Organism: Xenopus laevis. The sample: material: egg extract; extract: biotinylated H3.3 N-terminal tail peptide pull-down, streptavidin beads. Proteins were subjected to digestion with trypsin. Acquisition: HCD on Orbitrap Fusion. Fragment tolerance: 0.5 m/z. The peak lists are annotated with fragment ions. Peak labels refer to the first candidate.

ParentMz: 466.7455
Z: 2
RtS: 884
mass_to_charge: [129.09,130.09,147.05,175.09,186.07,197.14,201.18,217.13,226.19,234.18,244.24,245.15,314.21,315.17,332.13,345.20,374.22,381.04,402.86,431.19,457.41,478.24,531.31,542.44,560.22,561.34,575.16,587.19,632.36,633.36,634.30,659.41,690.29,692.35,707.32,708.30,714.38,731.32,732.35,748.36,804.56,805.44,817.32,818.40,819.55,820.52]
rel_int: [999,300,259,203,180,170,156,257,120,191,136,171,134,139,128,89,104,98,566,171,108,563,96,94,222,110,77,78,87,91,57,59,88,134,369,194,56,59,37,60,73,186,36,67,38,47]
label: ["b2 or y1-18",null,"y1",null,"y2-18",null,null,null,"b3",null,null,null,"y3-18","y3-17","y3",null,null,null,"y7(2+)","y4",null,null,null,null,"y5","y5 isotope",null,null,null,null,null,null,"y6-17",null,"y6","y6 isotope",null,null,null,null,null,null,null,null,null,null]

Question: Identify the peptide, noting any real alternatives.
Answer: GAPFEVQGK
Conf.: almost certain

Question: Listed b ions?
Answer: b3.

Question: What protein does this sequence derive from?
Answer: Aminoacyl tRNA synthetase complex-interacting multifunctional protein 1 S homeolog isoform X1 (aimp1.S, A0A8J0TR51), residues 318 to 326; the same sequence is also encoded elsewhere (other genes: 1).